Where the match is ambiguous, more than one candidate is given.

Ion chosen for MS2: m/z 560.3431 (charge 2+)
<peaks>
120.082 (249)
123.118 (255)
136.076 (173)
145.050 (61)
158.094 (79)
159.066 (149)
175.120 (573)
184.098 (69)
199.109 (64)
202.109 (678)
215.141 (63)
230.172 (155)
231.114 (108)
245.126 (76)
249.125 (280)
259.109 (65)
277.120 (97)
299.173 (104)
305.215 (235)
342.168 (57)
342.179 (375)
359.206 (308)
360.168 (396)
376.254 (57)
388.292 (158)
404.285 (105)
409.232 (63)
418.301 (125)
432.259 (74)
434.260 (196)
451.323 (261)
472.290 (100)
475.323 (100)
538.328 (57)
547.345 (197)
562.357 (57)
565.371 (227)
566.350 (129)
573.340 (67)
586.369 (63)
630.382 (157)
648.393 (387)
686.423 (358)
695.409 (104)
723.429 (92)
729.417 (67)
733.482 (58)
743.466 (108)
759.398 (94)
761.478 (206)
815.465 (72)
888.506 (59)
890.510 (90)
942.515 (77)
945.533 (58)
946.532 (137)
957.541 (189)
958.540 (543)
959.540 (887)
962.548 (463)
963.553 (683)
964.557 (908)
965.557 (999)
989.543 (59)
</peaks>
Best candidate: [TMTpro]-EITLPSR (confidence 80%); [TMTpro]-EITIPSR (confidence 15%)
Neutral mass: 1118.672 Da
Peak assignments (best match):
158.094  y1-NH3
175.120  y1
245.126  y2-NH3
305.215  tag ion
342.179  y3-NH3
359.206  y3
434.260  b1
472.290  y4
547.345  b2
573.340  y5
630.382  b3-H2O
648.393  b3
686.423  y6
733.482  a4
743.466  b4-H2O
761.478  b4

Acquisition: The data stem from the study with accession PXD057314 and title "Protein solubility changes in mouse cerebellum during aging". Sampled organism(s): Mus musculus. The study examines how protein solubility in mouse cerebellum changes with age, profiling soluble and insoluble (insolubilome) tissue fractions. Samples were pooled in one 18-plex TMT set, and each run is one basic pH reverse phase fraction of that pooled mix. Recorded for this sample: run type: fraction series; material: cerebellum; fraction: 64. Protease for the digest: trypsin. Instrument = Orbitrap Exploris 480; fragmentation = HCD.